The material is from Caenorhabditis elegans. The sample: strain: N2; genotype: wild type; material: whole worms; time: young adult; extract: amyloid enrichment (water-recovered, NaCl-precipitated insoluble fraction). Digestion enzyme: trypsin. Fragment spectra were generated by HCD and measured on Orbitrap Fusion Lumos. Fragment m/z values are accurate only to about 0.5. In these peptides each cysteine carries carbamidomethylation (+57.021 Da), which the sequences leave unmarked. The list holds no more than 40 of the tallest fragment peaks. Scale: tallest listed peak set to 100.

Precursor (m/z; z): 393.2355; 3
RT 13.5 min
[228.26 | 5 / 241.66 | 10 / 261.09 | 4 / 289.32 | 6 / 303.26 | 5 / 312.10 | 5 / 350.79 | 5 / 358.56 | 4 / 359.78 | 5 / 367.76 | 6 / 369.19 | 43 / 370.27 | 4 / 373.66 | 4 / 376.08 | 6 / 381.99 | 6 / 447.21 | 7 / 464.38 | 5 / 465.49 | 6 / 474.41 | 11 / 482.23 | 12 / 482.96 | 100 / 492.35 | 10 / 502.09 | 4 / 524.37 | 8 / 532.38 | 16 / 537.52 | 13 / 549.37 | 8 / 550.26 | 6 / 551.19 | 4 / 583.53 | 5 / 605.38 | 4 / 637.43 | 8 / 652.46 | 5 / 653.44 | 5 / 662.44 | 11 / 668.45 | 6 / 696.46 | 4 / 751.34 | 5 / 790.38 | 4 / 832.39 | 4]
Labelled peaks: y2 = 312.10, y3 = 369.19, y4 = 482.23, y4++ = 241.66, y6 = 652.46, y7 = 751.34, y9++ = 482.96, y10++ = 532.38, b7 = 696.46, y9-NH3++ = 474.41, y3 M+1 = 370.27
Hits:
  NVGRVGIIGHR (firm, 99%)
Elemental formula: C50H88N20O13 | Mass error: +0.6 ppm | Source protein: Small ribosomal subunit protein eS4 (rps-4, Q9N3X2) | Species: Caenorhabditis elegans | Order not shown by the fragments: G3-R4, G6-I7, H10-R11